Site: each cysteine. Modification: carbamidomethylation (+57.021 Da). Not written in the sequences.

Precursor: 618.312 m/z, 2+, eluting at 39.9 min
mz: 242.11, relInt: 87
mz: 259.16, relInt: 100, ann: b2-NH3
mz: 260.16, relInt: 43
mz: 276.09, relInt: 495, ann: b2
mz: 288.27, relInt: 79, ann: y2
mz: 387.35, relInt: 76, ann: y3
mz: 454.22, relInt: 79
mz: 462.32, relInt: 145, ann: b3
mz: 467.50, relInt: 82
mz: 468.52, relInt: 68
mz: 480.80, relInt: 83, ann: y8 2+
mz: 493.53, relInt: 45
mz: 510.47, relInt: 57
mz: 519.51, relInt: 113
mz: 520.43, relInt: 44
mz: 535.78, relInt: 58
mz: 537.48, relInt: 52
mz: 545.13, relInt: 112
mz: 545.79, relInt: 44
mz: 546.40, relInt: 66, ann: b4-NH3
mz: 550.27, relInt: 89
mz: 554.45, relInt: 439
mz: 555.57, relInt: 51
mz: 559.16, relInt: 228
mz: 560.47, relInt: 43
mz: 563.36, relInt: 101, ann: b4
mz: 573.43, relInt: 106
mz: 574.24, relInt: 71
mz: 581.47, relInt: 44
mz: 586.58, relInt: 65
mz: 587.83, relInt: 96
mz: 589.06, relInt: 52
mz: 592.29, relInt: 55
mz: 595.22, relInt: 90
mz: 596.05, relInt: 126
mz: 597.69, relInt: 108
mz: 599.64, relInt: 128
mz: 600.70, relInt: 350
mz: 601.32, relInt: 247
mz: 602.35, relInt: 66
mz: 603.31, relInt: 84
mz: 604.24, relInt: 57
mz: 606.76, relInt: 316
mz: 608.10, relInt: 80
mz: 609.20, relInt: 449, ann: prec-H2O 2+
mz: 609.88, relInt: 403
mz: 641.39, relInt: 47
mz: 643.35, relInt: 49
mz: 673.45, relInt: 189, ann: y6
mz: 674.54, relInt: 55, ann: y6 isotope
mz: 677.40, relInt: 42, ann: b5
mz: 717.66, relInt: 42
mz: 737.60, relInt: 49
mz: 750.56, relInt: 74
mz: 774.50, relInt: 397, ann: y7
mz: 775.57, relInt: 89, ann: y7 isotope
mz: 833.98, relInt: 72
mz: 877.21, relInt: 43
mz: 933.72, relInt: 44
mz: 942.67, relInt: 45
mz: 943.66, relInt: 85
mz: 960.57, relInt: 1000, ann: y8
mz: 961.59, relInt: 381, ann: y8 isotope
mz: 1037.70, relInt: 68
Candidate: FQWTNGDVLR
Reliability: 0.99
Next best: none
Modified residues: none | Monoisotopic mass: 1234.6095 Da | Explained intensity: 43% | Protein match: rRNA adenine N(6)-methyltransferase (Tb10.70.3680, Q38BN0) | Location: 144-153 | Observed mass: 1234.609 Da | Order taken from the database: F1-Q2, G6-D7, L9-R10

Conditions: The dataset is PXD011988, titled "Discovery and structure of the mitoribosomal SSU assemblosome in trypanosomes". Sampled organism(s): Trypanosoma brucei brucei TREU927. Affinity-purified small subunit assembly intermediate of the Trypanosoma brucei mitochondrial ribosome was analysed by LC-MS/MS to inventory mitoribosomal proteins and maturation factors. The inventory supported a cryo-EM structure. No comparison groups are designed. The sample: strain: TREU927; material: affinity-purified mitoribosomal small subunit assembly intermediate. Proteolytic enzyme: trypsin. Acquired on LTQ Orbitrap Elite. Expect fragment mass errors of up to 0.5 m/z.